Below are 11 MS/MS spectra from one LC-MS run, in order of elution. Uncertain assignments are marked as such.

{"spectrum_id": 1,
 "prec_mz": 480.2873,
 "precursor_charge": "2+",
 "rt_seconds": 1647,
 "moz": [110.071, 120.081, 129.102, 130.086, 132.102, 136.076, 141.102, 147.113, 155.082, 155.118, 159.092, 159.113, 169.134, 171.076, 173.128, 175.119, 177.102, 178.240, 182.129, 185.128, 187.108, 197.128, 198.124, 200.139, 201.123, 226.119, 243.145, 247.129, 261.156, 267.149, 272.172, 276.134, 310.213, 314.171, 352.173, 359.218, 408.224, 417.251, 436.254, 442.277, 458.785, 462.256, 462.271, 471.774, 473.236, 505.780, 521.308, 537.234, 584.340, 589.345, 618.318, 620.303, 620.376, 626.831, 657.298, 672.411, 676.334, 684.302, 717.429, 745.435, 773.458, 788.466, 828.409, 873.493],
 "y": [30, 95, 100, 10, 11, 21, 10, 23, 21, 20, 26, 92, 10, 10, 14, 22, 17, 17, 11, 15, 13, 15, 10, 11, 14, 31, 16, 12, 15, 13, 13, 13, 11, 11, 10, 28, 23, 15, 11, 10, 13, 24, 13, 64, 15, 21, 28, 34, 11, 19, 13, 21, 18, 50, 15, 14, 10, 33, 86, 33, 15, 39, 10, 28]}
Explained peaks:
147.11 → y(1)
261.16 → y(2)
408.22 → y(3)
521.31 → y(4)
620.38 → y(5)
717.43 → y(6)
359.22 → y(6)++
788.47 → y(7)
243.15 → b(2)
129.10 → y(1)-H2O
130.09 → y(1)-NH3
226.12 → b(2)-NH3
471.77 → p-NH3++
310.21 → int(PVL)
120.08 → imm. F
What it could be:
#1 (carb)-KAPVLFNK - 0.65
#2 K(carb)APVLFNK - 0.20
Protein: NAD(P) transhydrogenase, mitochondrial (NNT, Q13423)
Protein's organism: Homo sapiens

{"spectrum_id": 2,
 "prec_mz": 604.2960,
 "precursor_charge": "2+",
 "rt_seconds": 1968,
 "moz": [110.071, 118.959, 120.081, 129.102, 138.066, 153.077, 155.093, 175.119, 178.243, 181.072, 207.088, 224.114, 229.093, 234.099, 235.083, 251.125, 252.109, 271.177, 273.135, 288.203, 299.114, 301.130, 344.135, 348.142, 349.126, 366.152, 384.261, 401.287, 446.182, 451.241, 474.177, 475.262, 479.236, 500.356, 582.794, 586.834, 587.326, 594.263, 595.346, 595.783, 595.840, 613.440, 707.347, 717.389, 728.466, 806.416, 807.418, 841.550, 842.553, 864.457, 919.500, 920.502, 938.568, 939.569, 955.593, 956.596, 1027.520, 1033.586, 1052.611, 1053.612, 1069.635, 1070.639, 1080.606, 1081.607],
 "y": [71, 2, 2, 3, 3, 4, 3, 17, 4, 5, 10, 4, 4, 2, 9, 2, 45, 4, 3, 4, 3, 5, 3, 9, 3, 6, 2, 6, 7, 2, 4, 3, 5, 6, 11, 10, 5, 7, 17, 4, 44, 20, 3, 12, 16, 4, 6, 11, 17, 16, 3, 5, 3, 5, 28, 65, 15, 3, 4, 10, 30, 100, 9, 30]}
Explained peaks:
175.12 → y(1)
475.26 → y(4)
717.39 → y(6)
864.46 → y(7)
1027.52 → y(8)
181.07 → b(1)
344.14 → b(2)
153.08 → a(1)
595.78 → p-NH3++
110.07 → imm. H
120.08 → imm. F
What it could be:
#1 (carb)-HYFIEVNSR - 0.65

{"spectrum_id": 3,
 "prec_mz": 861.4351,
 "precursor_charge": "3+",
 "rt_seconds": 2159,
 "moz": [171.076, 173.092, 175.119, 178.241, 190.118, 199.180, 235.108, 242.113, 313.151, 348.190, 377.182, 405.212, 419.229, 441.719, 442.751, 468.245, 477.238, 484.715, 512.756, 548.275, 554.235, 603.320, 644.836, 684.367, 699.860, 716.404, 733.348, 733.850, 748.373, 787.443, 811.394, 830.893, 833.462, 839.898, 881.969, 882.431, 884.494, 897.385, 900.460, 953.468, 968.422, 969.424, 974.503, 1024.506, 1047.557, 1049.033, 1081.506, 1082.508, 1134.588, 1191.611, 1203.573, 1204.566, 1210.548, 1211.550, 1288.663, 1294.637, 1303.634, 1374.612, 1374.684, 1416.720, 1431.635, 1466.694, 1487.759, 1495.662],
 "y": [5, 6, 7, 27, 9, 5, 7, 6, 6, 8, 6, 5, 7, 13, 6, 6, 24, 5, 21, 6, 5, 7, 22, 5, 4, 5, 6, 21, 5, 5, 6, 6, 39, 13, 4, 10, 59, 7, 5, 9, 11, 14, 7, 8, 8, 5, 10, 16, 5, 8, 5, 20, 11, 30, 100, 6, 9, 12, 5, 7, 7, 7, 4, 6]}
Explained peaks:
175.12 → y(1)
603.32 → y(6)
716.40 → y(7)
787.44 → y(8)
884.49 → y(9)
442.75 → y(9)++
1047.56 → y(10)
1134.59 → y(11)
1191.61 → y(12)
1288.66 → y(13)
644.84 → y(13)++
1416.72 → y(14)
1487.76 → y(15)
242.11 → b(3)
811.39 → b(10)
882.43 → b(11)
953.47 → b(12)
1024.51 → b(13)
1294.64 → b(16)
699.86 → y(14)-H2O++
313.15 → int(GSAP)
What it could be:
#1 SGPSGSAPAVAAAAAQPGSYPALSAQAAR - 0.99
Mods: none
Precursor error: -1.9 ppm
Protein: Acetyl-coenzyme A synthetase 2-like, mitochondrial (ACSS1, Q9NUB1)
Protein's organism: Homo sapiens

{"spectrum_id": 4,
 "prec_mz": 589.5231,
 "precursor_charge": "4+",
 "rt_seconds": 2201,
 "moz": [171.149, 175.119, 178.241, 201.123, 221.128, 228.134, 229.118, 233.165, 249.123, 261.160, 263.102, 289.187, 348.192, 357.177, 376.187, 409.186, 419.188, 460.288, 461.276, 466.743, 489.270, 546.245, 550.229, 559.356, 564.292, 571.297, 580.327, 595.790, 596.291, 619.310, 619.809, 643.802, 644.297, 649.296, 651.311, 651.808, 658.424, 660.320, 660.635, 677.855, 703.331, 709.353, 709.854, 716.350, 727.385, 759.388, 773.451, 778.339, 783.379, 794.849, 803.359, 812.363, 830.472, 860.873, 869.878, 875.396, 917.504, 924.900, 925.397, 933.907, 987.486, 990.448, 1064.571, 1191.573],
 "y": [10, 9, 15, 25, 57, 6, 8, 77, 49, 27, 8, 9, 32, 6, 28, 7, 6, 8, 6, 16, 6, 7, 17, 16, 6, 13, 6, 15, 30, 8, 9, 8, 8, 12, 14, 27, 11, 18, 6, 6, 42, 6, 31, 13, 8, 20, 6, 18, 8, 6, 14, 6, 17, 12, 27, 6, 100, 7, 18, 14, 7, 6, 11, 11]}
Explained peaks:
289.19 → y(3)
466.74 → y(8)++
703.33 → y(12)++
812.36 → y(13)++
869.88 → y(14)++
933.91 → y(15)++
990.45 → y(16)++
660.64 → y(16)+++
261.16 → b(2)
376.19 → b(3)
489.27 → b(4)
201.12 → y(2)-NH3
643.80 → y(11)-H2O++
644.30 → y(11)-NH3++
803.36 → y(13)-H2O++
860.87 → y(14)-H2O++
924.90 → y(15)-H2O++
925.40 → y(15)-NH3++
233.17 → a(2)
348.19 → a(3)
461.28 → a(4)
357.18 → int(DLQ)
What it could be:
#1 IFDLQDW(diox)TQEDERDKDAAK - 0.40

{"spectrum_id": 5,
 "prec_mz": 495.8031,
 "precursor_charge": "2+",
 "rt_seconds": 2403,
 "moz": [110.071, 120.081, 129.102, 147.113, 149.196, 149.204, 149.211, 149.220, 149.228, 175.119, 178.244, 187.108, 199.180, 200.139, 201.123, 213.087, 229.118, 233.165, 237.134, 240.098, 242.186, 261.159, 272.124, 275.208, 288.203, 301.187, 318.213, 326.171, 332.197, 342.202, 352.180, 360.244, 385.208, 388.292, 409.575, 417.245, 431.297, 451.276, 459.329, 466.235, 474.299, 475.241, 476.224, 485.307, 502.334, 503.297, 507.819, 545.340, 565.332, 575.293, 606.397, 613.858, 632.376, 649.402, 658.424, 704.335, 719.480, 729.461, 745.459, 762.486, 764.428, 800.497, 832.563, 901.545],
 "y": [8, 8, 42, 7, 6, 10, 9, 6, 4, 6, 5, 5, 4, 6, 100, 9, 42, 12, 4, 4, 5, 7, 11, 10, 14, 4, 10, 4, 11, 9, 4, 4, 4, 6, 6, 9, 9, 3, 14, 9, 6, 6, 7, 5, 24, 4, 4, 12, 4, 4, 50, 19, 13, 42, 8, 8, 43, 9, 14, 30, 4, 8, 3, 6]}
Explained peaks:
147.11 → y(1)
318.21 → y(2)
431.30 → y(3)
502.33 → y(4)
649.40 → y(5)
762.49 → y(6)
229.12 → b(2)
342.20 → b(3)
129.10 → y(1)-H2O
301.19 → y(2)-NH3
485.31 → y(4)-NH3
632.38 → y(5)-NH3
745.46 → y(6)-NH3
201.12 → a(2)
233.17 → int(IF-CO)
261.16 → int(IF)
332.20 → int(IFA)
503.30 → int(FAIK(carb))
120.08 → imm. F
What it could be:
#1 DIIFAIK(carb)K - 0.85
Mods: carbamylation on K7
Precursor error: +0.7 ppm
Protein: Pyruvate dehydrogenase E1 component subunit beta, mitochondrial (PDHB, P11177)
Protein's organism: Homo sapiens

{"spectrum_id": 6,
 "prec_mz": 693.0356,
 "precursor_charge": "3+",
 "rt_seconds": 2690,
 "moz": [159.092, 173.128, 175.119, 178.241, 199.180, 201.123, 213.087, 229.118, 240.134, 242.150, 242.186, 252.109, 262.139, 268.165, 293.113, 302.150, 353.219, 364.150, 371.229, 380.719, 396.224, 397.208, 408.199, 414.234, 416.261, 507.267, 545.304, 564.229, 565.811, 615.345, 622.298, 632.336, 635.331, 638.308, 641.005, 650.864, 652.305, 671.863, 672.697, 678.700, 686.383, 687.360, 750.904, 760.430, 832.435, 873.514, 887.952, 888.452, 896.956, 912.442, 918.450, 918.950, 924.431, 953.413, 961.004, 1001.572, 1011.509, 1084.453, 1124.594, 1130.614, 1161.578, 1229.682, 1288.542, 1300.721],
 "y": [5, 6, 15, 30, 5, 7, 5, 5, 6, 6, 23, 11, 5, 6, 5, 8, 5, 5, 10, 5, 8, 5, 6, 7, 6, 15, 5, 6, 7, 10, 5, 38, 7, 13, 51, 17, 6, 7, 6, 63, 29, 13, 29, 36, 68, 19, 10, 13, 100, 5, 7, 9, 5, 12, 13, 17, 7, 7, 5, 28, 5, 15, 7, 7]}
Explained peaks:
175.12 → y(1)
416.26 → y(3)
545.30 → y(4)
632.34 → y(5)
760.43 → y(6)
380.72 → y(6)++
873.51 → y(7)
1001.57 → y(8)
1130.61 → y(9)
565.81 → y(9)++
1229.68 → y(10)
615.35 → y(10)++
1300.72 → y(11)
650.86 → y(11)++
686.38 → y(12)++
750.90 → y(13)++
832.44 → y(14)++
896.96 → y(15)++
961.00 → y(16)++
641.01 → y(16)+++
414.23 → b(3)
887.95 → y(15)-H2O++
888.45 → y(15)-NH3++
268.17 → b(2)-NH3
396.22 → b(3)-H2O
397.21 → b(3)-NH3
687.36 → p-NH3+++
201.12 → int(VE-CO)
229.12 → int(VE)
242.15 → int(QL)
242.19 → int(LK)
293.11 → int(EY)
364.15 → int(YEA)
What it could be:
#1 (carb)-LKEYEAAVEQLKSEQIR - 0.85
Mods: carbamylation on the N-terminus
Precursor error: -0.1 ppm

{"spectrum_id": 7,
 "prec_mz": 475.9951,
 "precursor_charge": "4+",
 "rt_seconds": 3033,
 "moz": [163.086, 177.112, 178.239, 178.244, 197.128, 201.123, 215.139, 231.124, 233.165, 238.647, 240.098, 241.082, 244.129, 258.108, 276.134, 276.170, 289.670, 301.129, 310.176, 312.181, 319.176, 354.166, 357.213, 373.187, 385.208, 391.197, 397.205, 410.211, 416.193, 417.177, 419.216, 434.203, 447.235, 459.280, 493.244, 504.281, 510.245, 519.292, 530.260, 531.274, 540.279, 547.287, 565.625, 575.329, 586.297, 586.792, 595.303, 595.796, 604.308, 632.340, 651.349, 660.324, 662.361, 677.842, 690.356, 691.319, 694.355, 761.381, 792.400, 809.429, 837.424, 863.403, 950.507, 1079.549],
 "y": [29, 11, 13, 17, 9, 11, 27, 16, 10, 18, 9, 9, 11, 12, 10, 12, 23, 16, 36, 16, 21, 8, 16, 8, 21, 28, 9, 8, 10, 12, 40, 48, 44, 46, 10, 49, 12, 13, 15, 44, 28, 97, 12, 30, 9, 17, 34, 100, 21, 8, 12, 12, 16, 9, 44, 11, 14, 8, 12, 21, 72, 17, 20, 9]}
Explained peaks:
310.18 → y(2)
447.24 → y(3)
575.33 → y(4)
690.36 → y(5)
837.42 → y(6)
419.22 → y(6)++
950.51 → y(7)
1079.55 → y(8)
540.28 → y(8)++
604.31 → y(9)++
677.84 → y(10)++
319.18 → b(2)
434.20 → b(3)
547.29 → b(4)
694.36 → b(5)
410.21 → y(6)-H2O++
595.30 → y(9)-H2O++
595.80 → y(9)-NH3++
416.19 → b(3)-H2O
417.18 → b(3)-NH3
530.26 → b(4)-NH3
163.09 → a(1)
519.29 → a(4)
240.10 → int(QE-H2O)
244.13 → int(KD)
258.11 → int(QE)
276.13 → int(FQ)
301.13 → int(HY)
357.21 → int(KDI)
391.20 → int(FDK)
504.28 → int(KDIF)
What it could be:
#1 (carb)-FKDIFQEIFDKHYK - 0.80

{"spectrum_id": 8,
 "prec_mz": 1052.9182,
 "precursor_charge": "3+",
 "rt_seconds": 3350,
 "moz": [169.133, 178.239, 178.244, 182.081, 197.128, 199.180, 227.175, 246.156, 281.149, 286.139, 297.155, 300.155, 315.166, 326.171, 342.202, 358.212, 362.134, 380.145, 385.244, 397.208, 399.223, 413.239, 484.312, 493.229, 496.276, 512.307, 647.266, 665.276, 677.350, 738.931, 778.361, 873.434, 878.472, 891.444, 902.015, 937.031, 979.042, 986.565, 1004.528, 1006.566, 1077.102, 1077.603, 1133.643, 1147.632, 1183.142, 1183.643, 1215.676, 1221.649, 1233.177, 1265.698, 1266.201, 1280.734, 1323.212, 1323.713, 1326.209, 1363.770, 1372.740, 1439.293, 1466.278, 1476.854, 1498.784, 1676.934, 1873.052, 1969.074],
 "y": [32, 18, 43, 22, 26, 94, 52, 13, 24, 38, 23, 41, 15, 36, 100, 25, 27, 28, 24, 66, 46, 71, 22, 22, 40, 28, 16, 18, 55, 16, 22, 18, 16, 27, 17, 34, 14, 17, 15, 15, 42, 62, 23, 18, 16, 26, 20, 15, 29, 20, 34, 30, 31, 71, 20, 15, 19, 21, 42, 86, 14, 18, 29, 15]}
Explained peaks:
182.08 → y(1)
281.15 → y(2)
677.35 → y(6)
1147.63 → y(10)
979.04 → y(17)++
1077.10 → y(19)++
1133.64 → y(20)++
1265.70 → y(22)++
1323.21 → y(23)++
1372.74 → y(24)++
227.18 → b(2)
342.20 → b(3)
413.24 → b(4)
512.31 → b(5)
891.44 → b(8)
1004.53 → b(9)
873.43 → b(8)-H2O
199.18 → a(2)
385.24 → a(4)
484.31 → a(5)
286.14 → int(DAV)
300.16 → int(LDA)
326.17 → int(PVE)
358.21 → int(PFL)
362.13 → int(DTY-H2O)
380.15 → int(DTY)
397.21 → int(PVEA)
399.22 → int(LDAV)
493.23 → int(DTYI)
496.28 → int(PVEAV)
1077.60 → y(19)++ iso1
1266.20 → y(22)++ iso1
1323.71 → y(23)++ iso1
What it could be:
#1 LLDAVDTYIPVPARDLEKPFLLPVEAVY - 0.90
Mods: none
Precursor error: +5.4 ppm
Protein: Elongation factor Tu, mitochondrial (TUFM, P49411)
Protein's organism: Homo sapiens

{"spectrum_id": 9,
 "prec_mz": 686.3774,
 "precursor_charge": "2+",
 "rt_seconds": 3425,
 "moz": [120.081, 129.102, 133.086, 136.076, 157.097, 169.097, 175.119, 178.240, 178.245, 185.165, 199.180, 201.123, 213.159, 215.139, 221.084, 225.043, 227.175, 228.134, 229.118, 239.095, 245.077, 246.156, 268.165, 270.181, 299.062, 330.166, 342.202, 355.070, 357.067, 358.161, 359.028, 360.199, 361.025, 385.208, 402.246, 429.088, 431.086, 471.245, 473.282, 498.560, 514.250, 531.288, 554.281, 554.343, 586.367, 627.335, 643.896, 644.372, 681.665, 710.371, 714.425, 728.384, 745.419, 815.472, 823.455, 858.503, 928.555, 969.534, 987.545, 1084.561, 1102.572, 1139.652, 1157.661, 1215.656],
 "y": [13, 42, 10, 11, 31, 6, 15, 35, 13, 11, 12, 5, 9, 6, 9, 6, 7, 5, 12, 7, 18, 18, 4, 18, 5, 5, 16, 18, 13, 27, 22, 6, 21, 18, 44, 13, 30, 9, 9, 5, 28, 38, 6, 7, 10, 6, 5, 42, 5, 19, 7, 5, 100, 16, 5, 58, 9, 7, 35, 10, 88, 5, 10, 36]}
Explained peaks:
175.12 → y(1)
246.16 → y(2)
402.25 → y(4)
531.29 → y(5)
644.37 → y(6)
745.42 → y(7)
858.50 → y(8)
987.55 → y(9)
1102.57 → y(10)
1215.66 → y(11)
157.10 → b(1)
270.18 → b(2)
385.21 → b(3)
514.25 → b(4)
627.34 → b(5)
728.38 → b(6)
969.53 → y(9)-H2O
1084.56 → y(10)-H2O
710.37 → b(6)-H2O
823.46 → b(7)-H2O
129.10 → a(1)
201.12 → int(LD-CO)
215.14 → int(LT)
228.13 → int(GVA)
229.12 → int(LD)
245.08 → int(DE)
358.16 → int(LDE)
471.25 → int(LDEL)
What it could be:
#1 (carb)-LLDELTLEGVAR - 0.85
Mods: carbamylation on the N-terminus
Precursor error: -0.2 ppm
Protein: NAD-dependent protein deacetylase sirtuin-2 (SIRT2, Q8IXJ6)
Protein's organism: Homo sapiens

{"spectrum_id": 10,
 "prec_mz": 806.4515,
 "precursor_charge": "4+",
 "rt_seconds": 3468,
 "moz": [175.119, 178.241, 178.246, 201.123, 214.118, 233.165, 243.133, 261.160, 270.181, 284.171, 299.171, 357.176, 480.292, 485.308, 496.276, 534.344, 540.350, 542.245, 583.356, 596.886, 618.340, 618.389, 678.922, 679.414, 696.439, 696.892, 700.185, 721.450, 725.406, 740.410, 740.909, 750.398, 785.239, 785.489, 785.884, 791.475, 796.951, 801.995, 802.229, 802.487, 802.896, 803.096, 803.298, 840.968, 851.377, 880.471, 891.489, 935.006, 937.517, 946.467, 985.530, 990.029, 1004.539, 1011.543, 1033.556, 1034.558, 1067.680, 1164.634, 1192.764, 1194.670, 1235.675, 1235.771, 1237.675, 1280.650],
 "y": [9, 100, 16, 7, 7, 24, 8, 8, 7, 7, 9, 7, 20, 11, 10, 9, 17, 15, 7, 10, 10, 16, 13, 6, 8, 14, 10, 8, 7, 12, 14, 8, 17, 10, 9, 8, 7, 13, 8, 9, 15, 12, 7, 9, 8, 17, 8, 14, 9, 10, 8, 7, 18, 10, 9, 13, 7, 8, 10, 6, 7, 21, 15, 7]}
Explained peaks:
284.17 → y(2)
480.29 → y(4)
1164.63 → y(10)
1235.68 → y(11)
618.34 → y(11)++
725.41 → y(13)++
880.47 → y(15)++
937.52 → y(25)+++
583.36 → b(5)
696.44 → b(6)
1237.68 → b(11)
679.41 → b(6)-NH3
796.95 → b(14)-H2O++
What it could be:
#1 (carb)-IKQGLLPSLEDLLFYTIAEGQEKIPVHK - 0.30

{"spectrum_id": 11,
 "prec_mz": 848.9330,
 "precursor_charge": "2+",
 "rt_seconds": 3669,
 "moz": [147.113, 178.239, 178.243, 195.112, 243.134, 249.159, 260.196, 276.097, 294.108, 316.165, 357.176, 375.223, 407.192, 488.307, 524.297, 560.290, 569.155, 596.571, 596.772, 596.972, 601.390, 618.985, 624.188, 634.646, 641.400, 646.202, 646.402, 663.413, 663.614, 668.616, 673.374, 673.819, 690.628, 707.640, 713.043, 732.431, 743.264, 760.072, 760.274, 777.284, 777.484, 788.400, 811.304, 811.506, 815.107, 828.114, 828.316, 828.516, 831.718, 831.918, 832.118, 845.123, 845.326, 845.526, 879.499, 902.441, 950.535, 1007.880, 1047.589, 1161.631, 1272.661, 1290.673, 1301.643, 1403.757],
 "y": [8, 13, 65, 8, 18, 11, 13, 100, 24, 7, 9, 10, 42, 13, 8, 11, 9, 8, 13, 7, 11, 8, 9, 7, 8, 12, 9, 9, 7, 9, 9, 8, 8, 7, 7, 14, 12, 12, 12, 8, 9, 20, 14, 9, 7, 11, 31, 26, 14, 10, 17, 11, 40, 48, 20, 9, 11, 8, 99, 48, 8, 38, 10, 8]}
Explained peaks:
147.11 → y(1)
260.20 → y(2)
375.22 → y(3)
488.31 → y(4)
601.39 → y(5)
732.43 → y(6)
879.50 → y(7)
950.54 → y(8)
1047.59 → y(9)
524.30 → y(9)++
1161.63 → y(10)
1290.67 → y(11)
1403.76 → y(12)
294.11 → b(2)
407.19 → b(3)
1272.66 → y(11)-H2O
276.10 → b(2)-H2O
243.13 → int(LE)
316.17 → int(PAF)
357.18 → int(LEN)
560.29 → int(PAFML)
673.37 → int(PAFMLL)
What it could be:
#1 (carb)-SYLENPAFMLLDLK - 0.90
Mods: carbamylation on the N-terminus
Precursor error: -1.6 ppm
Protein: Lipoamide acyltransferase component of branched-chain alpha-keto acid dehydrogenase complex, mitochondrial (DBT, P11182)
Protein's organism: Homo sapiens

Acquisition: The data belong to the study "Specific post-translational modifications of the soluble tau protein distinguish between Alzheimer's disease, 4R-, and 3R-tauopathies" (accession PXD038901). Biological source: Homo sapiens. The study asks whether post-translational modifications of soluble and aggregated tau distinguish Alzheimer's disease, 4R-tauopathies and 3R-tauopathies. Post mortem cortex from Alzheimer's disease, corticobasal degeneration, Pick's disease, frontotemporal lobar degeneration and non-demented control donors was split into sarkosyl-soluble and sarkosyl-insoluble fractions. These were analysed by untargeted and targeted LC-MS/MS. Sarkosyl fractionation of cortex; soluble tau immunoprecipitated (HJ8.7), insoluble pellet urea-solubilised; trypsin digestion; nanoLC C18, Orbitrap Fusion Lumos, DDA HCD for PTMs and SureQuant PRM with AQUA peptides for isoforms. Recorded for this sample: material: post mortem brain cortex. Proteins were subjected to digestion with trypsin. Fragmentation: HCD; instrument: Orbitrap Fusion Lumos.